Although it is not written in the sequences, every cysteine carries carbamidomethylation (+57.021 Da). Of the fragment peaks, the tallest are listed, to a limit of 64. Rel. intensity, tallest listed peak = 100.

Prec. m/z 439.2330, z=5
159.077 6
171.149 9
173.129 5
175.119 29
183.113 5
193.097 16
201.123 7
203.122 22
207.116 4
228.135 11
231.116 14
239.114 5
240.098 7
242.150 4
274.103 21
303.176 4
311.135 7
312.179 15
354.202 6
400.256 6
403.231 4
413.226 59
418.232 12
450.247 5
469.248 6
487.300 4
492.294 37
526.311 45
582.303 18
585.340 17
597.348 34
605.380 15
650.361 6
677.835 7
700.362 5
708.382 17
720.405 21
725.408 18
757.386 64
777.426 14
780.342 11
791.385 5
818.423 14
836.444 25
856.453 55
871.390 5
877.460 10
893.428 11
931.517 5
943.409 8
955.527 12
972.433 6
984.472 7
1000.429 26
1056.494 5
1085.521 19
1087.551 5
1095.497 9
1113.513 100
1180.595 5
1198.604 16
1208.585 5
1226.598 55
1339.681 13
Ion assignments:
175.119  y_1
312.179  y_2
413.226  y_3
207.116  y_3(2+)
526.311  y_4
597.348  y_5
725.408  y_6
984.472  b_8
1113.513  b_9
1226.598  b_10
1339.681  b_11
708.382  y_6-NH3
354.202  y_6-H2O(2+)
836.444  y_7-NH3
418.232  y_7-H2O(2+)
1095.497  b_9-H2O
1208.585  b_10-H2O
1085.521  a_9
1198.604  a_10
239.114  internal-TH
242.150  internal-LQ
Suggested sequence: LGYTFHHQELLQQALTHR
P(correct): 0.99
Modifications: none; Calculated monoisotopic mass: 2191.1287 Da; Matched intensity: 48%; Bonds covered: 10 of 17; Observed mass: 2191.129 Da; Order not shown by the fragments: L1-Q8

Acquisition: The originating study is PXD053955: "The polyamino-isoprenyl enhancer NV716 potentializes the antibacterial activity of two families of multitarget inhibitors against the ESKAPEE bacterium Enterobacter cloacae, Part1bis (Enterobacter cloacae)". Sample origin: Enterobacter cloacae. Sample details: strain: ATCC 23355; material: cell lysate; extract: streptavidin enrichment of click-labelled proteins. Proteins were subjected to digestion with trypsin. Measurements were performed with Q Exactive Plus as the instrument. Fragments with a clear isotope pattern were recalculated as singly charged ions.